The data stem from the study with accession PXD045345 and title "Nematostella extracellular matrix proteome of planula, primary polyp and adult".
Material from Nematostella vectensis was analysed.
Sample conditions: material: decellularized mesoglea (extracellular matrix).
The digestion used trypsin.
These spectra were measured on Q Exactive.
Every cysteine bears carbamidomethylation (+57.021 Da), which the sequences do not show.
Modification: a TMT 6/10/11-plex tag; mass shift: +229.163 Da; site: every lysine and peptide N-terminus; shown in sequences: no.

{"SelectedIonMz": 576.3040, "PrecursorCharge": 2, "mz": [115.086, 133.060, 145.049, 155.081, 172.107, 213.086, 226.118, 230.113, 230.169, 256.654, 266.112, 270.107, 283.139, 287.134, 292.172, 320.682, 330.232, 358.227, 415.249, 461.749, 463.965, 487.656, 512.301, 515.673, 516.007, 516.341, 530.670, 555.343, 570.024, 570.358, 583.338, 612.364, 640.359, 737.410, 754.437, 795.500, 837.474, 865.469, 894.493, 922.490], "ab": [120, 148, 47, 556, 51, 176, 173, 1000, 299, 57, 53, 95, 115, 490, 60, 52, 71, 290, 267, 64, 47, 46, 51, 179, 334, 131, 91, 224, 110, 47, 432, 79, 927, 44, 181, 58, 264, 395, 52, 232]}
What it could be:
1) QGPAGPQGPN - almost certain, 99%
Modified residues: only the fixed ones; Chemical formula: C46[13C]4H79N14[15N]O16; Mass error: +0.1 ppm; Explained intensity: 79%; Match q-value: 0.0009; Protein match: Uncharacterized protein (NEMVEDRAFT_v1g204742, A7S046); Measured neutral mass: 1150.593 Da; Peptide ends: one end was not made by the enzyme; Residues the ladder does not order: none
Ion assignments:
- y1, 133.06
- y2, 230.11
- y3, 287.13
- b1, 358.23
- b2, 415.25
- b3, 512.30
- b4, 583.34
- b5, 640.36
- b6, 737.41
- b7, 865.47
- b8, 922.49
- y2-NH3, 213.09
- y3-NH3, 270.11
- a1, 330.23
- a4, 555.34
- a5, 612.36
- a7, 837.47
- a8, 894.49
- int(GP), 155.08
- int(PQ), 226.12
- int(GPQ), 283.14
- intact tag, 230.17